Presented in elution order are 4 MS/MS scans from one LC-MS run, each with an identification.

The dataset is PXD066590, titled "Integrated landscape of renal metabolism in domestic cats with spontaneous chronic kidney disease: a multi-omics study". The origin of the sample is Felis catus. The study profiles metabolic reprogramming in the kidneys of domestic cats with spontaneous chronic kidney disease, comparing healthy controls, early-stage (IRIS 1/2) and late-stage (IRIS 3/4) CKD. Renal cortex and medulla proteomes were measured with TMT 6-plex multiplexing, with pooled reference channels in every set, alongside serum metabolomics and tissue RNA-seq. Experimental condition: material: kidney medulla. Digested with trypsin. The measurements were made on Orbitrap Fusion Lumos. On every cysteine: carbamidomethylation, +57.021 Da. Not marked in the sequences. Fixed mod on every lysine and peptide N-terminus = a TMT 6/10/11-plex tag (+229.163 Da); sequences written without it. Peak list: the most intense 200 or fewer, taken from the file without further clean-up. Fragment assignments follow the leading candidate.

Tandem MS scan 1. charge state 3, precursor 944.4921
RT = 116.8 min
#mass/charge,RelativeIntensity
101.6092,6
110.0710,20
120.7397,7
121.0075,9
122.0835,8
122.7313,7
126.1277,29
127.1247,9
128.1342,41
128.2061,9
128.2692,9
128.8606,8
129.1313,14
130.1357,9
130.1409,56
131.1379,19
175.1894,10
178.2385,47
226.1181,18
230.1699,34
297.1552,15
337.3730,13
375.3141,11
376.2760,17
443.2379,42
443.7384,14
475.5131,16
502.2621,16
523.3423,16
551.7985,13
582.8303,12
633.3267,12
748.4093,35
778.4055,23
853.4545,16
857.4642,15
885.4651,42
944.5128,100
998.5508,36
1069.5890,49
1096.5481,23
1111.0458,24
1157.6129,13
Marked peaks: 376.2760: y1+, 523.3423: y2+, 853.4545: y5+, 1096.5481: y7+, 748.4093: b4+, 885.4651: b5+, 443.2379: b5++, 998.5508: b6+, 1069.5890: b7+, 226.1181: PQ internal, 297.1552: APQ internal, 110.0710: imm H, 230.1699: intact tag, 126.1277: reporter, 127.1247: reporter, 128.1342: reporter, 129.1313: reporter, 130.1357: reporter, 130.1409: reporter, 131.1379: reporter, 443.7384: b5++ isotope
Candidates, best first:
1. FLQ[Deamidated]EHLAPQAQEIDQSNEFK (prob. 85%)
Monoisotopic mass: 2830.4543 Da | Cleavages seen: 8 of 19 | From protein: Isovaleryl-CoA dehydrogenase, mitochondrial (IVD, A0ABI7Y7Z3) | Protein positions: 62-81 | Order not fixed by the main ion series: F1-E4, P8-I13, D14-Q15, S16-E18

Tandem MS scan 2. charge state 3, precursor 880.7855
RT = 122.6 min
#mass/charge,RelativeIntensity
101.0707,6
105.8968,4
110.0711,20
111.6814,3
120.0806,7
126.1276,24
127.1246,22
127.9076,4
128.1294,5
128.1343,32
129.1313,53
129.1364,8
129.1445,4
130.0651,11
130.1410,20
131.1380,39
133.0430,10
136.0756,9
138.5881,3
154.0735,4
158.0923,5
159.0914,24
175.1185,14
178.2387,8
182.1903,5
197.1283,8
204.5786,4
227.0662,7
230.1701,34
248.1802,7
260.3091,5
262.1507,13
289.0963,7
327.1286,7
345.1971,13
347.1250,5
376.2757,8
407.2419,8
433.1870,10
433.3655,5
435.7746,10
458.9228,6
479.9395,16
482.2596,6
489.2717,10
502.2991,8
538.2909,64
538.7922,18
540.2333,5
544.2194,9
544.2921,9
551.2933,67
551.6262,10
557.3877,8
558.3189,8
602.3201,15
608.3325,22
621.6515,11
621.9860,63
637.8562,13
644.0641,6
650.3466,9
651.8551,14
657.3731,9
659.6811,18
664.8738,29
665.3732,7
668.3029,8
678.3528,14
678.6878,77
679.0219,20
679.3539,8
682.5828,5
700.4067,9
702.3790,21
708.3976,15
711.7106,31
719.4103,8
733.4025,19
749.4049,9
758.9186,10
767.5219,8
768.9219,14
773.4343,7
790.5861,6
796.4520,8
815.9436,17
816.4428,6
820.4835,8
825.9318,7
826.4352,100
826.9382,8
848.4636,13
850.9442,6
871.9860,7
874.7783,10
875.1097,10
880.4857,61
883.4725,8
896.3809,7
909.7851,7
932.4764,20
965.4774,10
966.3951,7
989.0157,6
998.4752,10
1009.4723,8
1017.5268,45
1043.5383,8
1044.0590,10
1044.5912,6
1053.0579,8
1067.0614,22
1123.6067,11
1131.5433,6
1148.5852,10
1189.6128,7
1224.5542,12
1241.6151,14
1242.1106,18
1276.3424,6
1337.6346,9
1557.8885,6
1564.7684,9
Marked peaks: 175.1185: y1+, 262.1507: y2+, 668.3029: y5+, 896.3809: y7+, 1009.4723: y8+, 1224.5542: y10+, 1337.6346: y11+, 1564.7684: y13+, 345.1971: b1+, 544.2921: b3+, 657.3731: b4+, 407.2419: b5++, 538.2909: b7++, 602.3201: b8++, 651.8551: b9++, 708.3976: b10++, 758.9186: b11++, 815.9436: b12++, 1043.5383: b16++, 1189.6128: b18++, 158.0923: y1-NH3+, 796.4520: b5-NH3+, 874.7783: precursor-NH3+++, 101.0707: imm Q, 120.0806: imm F, 136.0756: imm Y, 230.1701: intact tag, 126.1276: reporter, 127.1246: reporter, 128.1294: reporter, 128.1343: reporter, 129.1313: reporter, 129.1364: reporter, 129.1445: reporter, 130.1410: reporter, 131.1380: reporter, 538.7922: b7++ isotope, 816.4428: b12++ isotope, 875.1097: precursor-NH3+++ isotope
Candidates, best first:
1. DQAIRFDQVITNLNNNYESR at M+1 (prob. 99%)
Monoisotopic mass: 2638.3302 Da | Cleavages seen: 15 of 19 | From protein: Adiponectin A (ADIA, A0A3B0IPC1) | Protein positions: 138-157 | Order not fixed by the main ion series: Q2-A3, F6-D7, Y17-E18

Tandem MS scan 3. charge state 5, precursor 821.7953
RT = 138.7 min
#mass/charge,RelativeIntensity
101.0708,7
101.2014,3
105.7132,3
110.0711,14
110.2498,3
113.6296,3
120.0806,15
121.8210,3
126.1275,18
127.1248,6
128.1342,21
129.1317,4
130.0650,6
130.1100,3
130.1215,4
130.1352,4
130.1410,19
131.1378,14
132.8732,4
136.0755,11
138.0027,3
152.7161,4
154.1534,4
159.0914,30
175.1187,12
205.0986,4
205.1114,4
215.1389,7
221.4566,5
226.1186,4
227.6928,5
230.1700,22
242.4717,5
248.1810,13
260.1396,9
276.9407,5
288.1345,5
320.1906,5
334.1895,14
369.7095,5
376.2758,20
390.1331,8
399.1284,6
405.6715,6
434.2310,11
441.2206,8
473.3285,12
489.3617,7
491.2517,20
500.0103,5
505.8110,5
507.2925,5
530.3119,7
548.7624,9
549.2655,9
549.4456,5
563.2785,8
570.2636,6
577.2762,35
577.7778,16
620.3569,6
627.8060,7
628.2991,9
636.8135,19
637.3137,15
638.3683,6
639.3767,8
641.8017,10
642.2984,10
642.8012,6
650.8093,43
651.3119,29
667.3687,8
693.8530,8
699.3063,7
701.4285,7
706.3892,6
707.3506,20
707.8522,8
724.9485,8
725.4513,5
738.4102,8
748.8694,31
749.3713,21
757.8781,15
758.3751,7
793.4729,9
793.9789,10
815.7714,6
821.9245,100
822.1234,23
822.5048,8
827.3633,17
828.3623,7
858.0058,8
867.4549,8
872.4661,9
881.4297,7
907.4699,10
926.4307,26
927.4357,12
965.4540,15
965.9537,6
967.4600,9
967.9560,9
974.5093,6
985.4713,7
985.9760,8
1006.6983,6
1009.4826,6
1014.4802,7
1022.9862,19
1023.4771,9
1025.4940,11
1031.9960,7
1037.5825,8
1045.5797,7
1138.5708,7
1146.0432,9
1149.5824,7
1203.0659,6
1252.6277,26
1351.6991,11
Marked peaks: 175.1187: y1+, 441.2206: y3+, 570.2636: y4+, 699.3063: y5+, 827.3633: y6+, 926.4307: y7+, 1025.4940: y8+, 1138.5708: y9+, 1252.6277: y10+, 1351.6991: y11+, 967.4600: y16++, 530.3119: b3+, 667.3687: b4+, 334.1895: b4++, 738.4102: b5+, 369.7095: b5++, 867.4549: b6+, 434.2310: b6++, 491.2517: b7++, 548.7624: b8++, 577.2762: b9++, 650.8093: b10++, 707.3506: b11++, 757.8781: b12++, 965.4540: b15++, 405.6715: y6-NH3++, 1022.9862: y17-NH3++, 641.8017: b10-H2O++, 748.8694: b12-H2O++, 639.3767: a4+, 205.0986: GF internal, 215.1389: IT internal, 260.1396: TW-CO internal, 288.1345: TW internal, 101.0708: imm Q, 110.0711: imm H, 120.0806: imm F, 159.0914: imm W, 230.1700: intact tag, 126.1275: reporter, 127.1248: reporter, 128.1342: reporter, 129.1317: reporter, 130.1352: reporter, 130.1410: reporter, 131.1378: reporter, 549.2655: b8++ isotope, 577.7778: b9++ isotope, 642.2984: b10-H2O++ isotope, 642.8012: b10-H2O++ 2nd isotope, 651.3119: b10++ isotope, 707.8522: b11++ isotope, 749.3713: b12-H2O++ isotope, 758.3751: b12++ isotope, 828.3623: y6+ isotope, 927.4357: y7+ isotope, 965.9537: b15++ isotope, 967.9560: y16++ isotope
Candidates, best first:
1. TQAHAENN[Deamidated]GFITWNDIQACVDHVNLVVQEEHER at M+1 (prob. 90%)
Monoisotopic mass: 4102.9394 Da | Cleavages seen: 22 of 32 | From protein: IQ motif containing GTPase activating protein 1 (IQGAP1, A0ABI7Y4J9) | Protein positions: 506-538 | Order not fixed by the main ion series: T1-A3, W13-D15, I16-Q17, A18-H22, H31-E32

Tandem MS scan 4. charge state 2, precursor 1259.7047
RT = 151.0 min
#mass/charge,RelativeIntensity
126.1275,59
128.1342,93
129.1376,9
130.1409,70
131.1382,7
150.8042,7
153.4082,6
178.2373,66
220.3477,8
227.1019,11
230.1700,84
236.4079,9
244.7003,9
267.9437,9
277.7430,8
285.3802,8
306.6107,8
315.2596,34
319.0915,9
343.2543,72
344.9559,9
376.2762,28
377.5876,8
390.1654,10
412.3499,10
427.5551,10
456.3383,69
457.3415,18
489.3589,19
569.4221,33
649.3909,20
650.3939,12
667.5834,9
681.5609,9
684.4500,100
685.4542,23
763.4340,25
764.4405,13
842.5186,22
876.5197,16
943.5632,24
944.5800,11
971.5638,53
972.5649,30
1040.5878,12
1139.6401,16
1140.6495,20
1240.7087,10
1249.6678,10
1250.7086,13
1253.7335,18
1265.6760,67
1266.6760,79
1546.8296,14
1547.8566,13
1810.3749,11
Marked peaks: 376.2762: y1+, 489.3589: y2+, 649.3909: y3+, 763.4340: y4+, 876.5197: y5+, 1265.6760: y8+, 343.2543: b1+, 456.3383: b2+, 569.4221: b3+, 684.4500: b4+, 842.5186: b6+, 971.5638: b7+, 315.2596: a1+, 943.5632: a7+, 227.1019: EP internal, 390.1654: PEY internal, 230.1700: intact tag, 126.1275: reporter, 128.1342: reporter, 129.1376: reporter, 130.1409: reporter, 131.1382: reporter, 457.3415: b2+ isotope, 650.3939: y3+ isotope, 685.4542: b4+ isotope, 764.4405: y4+ isotope, 972.5649: b7+ isotope, 1266.6760: y8+ isotope
Candidates, best first:
1. ILIDTGEPAIPEYINCLK at M+1 (prob. 99%)
Monoisotopic mass: 2516.3966 Da | Cleavages seen: 12 of 17 | From protein: Endoribonuclease LACTB2 (LACTB2, A0ABI7W6X0) | Protein positions: 43-60 | Order not fixed by the main ion series: T5-G6, P8-I10, P11-Y13